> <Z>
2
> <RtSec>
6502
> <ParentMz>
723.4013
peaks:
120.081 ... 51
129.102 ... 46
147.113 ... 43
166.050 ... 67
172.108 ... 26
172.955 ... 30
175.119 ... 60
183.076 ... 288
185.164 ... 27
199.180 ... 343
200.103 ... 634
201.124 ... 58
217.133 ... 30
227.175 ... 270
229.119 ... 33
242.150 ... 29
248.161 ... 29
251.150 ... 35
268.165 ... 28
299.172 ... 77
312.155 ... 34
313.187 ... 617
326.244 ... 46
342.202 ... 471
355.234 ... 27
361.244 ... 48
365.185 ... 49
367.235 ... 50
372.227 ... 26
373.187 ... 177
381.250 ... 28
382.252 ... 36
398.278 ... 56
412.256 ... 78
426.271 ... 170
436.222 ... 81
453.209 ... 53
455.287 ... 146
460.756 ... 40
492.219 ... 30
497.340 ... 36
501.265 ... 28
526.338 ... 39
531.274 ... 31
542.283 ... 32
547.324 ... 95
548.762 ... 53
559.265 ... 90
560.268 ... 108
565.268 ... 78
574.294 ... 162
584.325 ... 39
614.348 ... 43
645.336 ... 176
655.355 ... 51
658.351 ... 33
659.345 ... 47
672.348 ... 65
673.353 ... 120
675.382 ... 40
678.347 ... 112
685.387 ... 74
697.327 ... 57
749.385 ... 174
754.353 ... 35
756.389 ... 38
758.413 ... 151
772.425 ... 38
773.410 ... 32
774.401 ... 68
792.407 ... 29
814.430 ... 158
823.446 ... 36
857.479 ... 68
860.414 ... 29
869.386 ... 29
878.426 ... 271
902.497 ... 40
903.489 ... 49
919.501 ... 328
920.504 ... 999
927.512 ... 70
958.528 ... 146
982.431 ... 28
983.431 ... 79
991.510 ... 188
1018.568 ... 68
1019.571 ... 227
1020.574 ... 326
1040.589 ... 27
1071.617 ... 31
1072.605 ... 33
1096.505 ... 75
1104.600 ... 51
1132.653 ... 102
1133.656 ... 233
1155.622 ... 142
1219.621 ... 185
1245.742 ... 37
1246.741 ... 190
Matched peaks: {"y1 +K": 147.113, "y3 +M[Oxidation]A": 365.185, "y4 +A": 436.222, "y5 +E": 565.268, "y6 +L": 678.347, "y7 +A": 749.385, "y8 +E": 878.426, "y9 +L": 991.510, "y10 +L": 1104.600, "y11 +D": 1219.621, "b2 +II": 227.175, "b3 +D": 342.202, "b4 +L": 455.287, "y1-H2O": 129.102, "y2-NH3": 201.124, "y4-CH4SO": 372.227, "y5-CH4SO": 501.265, "y6-CH4SO": 614.348, "y7-CH4SO": 685.387, "y8-CH4SO": 814.430, "y8-H2O": 860.414, "y9-CH4SO": 927.512, "y11-CH4SO": 1155.622, "a2": 199.180}
Leading candidate: IIDLLEALEAM[Oxidation]AK
Confidence in the match: confident, 99%
Cleavages seen: 10 of 12
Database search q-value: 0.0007
From protein: SAP domain-containing protein (KIW84_063823, A0A9D4WAX2)
Protein positions: 367-379
Neutral mass: 1444.788 Da
Probably co-isolated: AQLLVPFQWLTK, 2+, precursor 722.42. Ions: b2 200.103, y2 248.161, b3 313.187, y3 361.244, b4 426.271, y4 547.324, y5 675.382, y7 919.501, y8 1018.568

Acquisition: This sample is of Lathyrus oleraceus origin. Conditions of this sample: material: chloroplast membrane fraction; extract: sucrose gradient membrane fraction, in-gel tryptic digest. Peptides were produced with trypsin as the protease. The data come from Orbitrap Eclipse.